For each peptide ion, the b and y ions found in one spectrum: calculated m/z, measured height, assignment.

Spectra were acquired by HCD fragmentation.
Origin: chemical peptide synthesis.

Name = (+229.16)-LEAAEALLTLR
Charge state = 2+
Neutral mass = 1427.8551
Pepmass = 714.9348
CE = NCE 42
#mass,RA,assignment
175.12,1000,y1
288.20,150,y2
343.25,430,b1
389.25,90,y3
472.30,430,b2
502.33,60,y4
543.33,270,b3
614.37,260,b4
686.46,220,y6
743.41,540,b5
814.45,630,b6
886.54,70,y8
927.53,270,b7
957.57,170,y9
1040.62,40,b8
1086.62,120,y10
1141.67,10,b9

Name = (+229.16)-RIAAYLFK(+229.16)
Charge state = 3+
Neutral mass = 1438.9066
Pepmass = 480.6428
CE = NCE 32
#mass,RA,assignment
193.64,60,b1^2
250.18,10,b2^2
262.18,80,y2^2
285.70,60,b3^2
318.72,30,y3^2
321.22,110,b4^2
376.28,490,y1
386.27,30,b1
402.75,370,b5^2
459.29,380,b6^2
523.34,1000,y2
532.83,100,b7^2
570.39,20,b3
636.43,260,y3
799.49,60,y4
804.49,130,b5
870.53,30,y5
917.58,50,b6
1064.65,20,b7

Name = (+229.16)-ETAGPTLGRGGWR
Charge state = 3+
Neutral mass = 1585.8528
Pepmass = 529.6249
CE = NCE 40
#mass,RA,assignment
175.12,750,y1
344.69,20,y6^2
359.21,190,b1
361.20,20,y2
401.23,30,y7^2
418.22,30,y3
460.26,220,b2
475.24,230,y4
500.28,70,y9^2
528.79,100,y10^2
531.30,260,b3
556.82,40,b9^2
564.31,110,y11^2
585.33,20,b10^2
588.32,1000,b4
613.84,60,b11^2
614.83,270,y12^2
685.37,50,b5
688.36,40,y6
706.88,100,b12^2
786.42,210,b6
801.45,20,y7
899.50,30,b7
902.50,50,y8
956.53,20,b8
999.55,20,y9
1056.57,20,y10
1228.65,50,y12

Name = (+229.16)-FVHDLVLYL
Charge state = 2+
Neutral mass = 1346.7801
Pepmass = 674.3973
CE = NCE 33
#mass,RA,assignment
295.17,110,y2
364.70,670,b4^2
377.24,10,b1
408.25,20,y3
421.24,1000,b5^2
470.78,730,b6^2
476.31,40,b2
527.32,120,b7^2
613.37,30,b3
728.39,80,b4
841.48,70,b5
940.55,80,b6
1053.63,30,b7

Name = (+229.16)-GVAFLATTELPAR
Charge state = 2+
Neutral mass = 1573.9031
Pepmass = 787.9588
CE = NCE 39
#mass,RA,assignment
175.12,700,y1
246.16,30,y2
287.19,700,b1
343.21,490,y3
386.26,750,b2
456.29,970,y4
457.30,1000,b3
585.34,80,y5
604.37,900,b4
686.38,100,y6
717.45,640,b5
787.43,160,y7
858.47,280,y8
889.53,150,b7
971.55,170,y9
990.58,80,b8
1118.62,150,y10
1119.62,300,b9
1189.66,200,y11
1232.71,40,b10
1288.73,40,y12

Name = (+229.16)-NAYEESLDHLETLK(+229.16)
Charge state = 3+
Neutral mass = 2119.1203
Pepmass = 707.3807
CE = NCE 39
#mass,RA,assignment
344.21,100,b1
376.28,1000,y1
415.25,200,b2
485.30,110,y6^2
489.36,310,y2
578.31,240,b3
590.41,630,y3
644.80,510,b9^2
701.35,70,b10^2
719.45,870,y4
765.87,100,b11^2
832.53,520,y5
836.40,350,b5
923.43,250,b6
969.59,70,y6
1036.51,130,b7
1084.62,90,y7
1151.54,860,b8

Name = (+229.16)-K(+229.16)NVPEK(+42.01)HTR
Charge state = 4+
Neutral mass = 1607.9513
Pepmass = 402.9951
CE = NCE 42
#mass,RA,assignment
175.12,310,y1
207.12,100,y3^2
238.13,30,y5^3
276.17,340,y2
292.17,30,y4^2
294.22,190,b1^2
351.24,1000,b2^2
400.77,380,b3^2
405.22,30,y6^2
413.23,320,y3
449.30,20,b4^2
513.82,90,b5^2
583.33,140,y4
587.43,30,b1
701.47,80,b2
712.37,70,y5
800.54,50,b3
809.43,110,y6

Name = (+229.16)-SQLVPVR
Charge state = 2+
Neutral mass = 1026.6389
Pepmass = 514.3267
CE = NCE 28
#mass,RA,assignment
175.12,850,y1
317.20,120,b1
371.24,200,y3
445.26,130,b2
470.31,70,y4
558.34,300,b3
583.39,70,y5
657.41,1000,b4
711.45,110,y6
754.47,60,b5
853.53,540,b6

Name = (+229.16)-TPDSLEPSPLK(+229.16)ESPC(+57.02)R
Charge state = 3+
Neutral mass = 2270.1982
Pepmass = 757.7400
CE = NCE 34
#mass,RA,assignment
175.12,350,y1
331.22,1000,b1
335.15,30,y2
432.20,240,y3
503.27,40,y6^2
519.23,550,y4
543.30,770,b3
608.34,330,y8^2
630.33,680,b4
648.28,150,y5
651.86,60,y9^2
700.38,640,y10^2
743.41,480,b5
764.90,50,y11^2
812.47,50,b11^2
821.45,30,y12^2
864.96,160,y13^2
872.46,540,b6
876.99,50,b12^2
920.51,20,b13^2
922.47,20,y14^2
971.00,210,y15^2
1005.53,100,y6
1049.05,70,b15^2
1056.54,70,b8
1118.62,60,y7
1215.67,270,y8
1266.68,30,b10
1302.70,100,y9
1399.76,540,y10
1528.80,70,y11
1641.88,20,y12
1728.92,20,y13
1843.94,20,y14

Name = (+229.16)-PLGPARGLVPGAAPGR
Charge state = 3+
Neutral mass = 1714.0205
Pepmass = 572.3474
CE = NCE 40
#mass,RA,assignment
175.12,600,y1
232.14,30,y2
313.17,230,y7^2
327.22,10,b1
329.19,240,y3
400.23,90,y4
411.26,130,b6^2
439.77,60,b7^2
440.31,140,b2
471.27,80,y5
496.32,130,b8^2
497.33,260,b3
525.81,20,y11^2
528.29,250,y6
545.85,150,b9^2
594.38,50,b4
609.86,50,y13^2
622.89,270,b11^2
625.34,1000,y7
638.37,130,y14^2
658.41,360,b12^2
665.42,120,b5
693.92,170,b13^2
694.91,120,y15^2
724.41,140,y8
742.45,10,b14^2
770.96,200,b15^2
837.49,80,y9
894.52,290,y10
991.62,30,b8
1090.69,60,b9

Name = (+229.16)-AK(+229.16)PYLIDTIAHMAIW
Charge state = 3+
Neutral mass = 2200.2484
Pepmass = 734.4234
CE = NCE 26
#mass,RA,assignment
205.10,333,y1
318.18,333,y2
329.74,111,b2^2
516.34,111,b5^2
520.26,111,y4
572.88,111,b6^2
630.39,333,b7^2
680.92,111,b8^2
737.46,444,b9^2
772.98,1000,b10^2
841.51,444,b11^2
942.54,333,b13^2
999.09,111,b14^2

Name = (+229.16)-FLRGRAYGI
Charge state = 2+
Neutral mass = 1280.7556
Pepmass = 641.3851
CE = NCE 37
#mass,RA,assignment
132.10,140,y1
189.12,330,y2
352.19,130,y3
377.24,480,b1
430.28,860,b5^2
453.27,90,y8^2
465.80,220,b6^2
490.32,290,b2
547.33,230,b7^2
575.84,1000,b8^2
579.32,130,y5
636.35,570,y6
646.42,270,b3
703.45,100,b4
792.45,150,y7
905.53,110,y8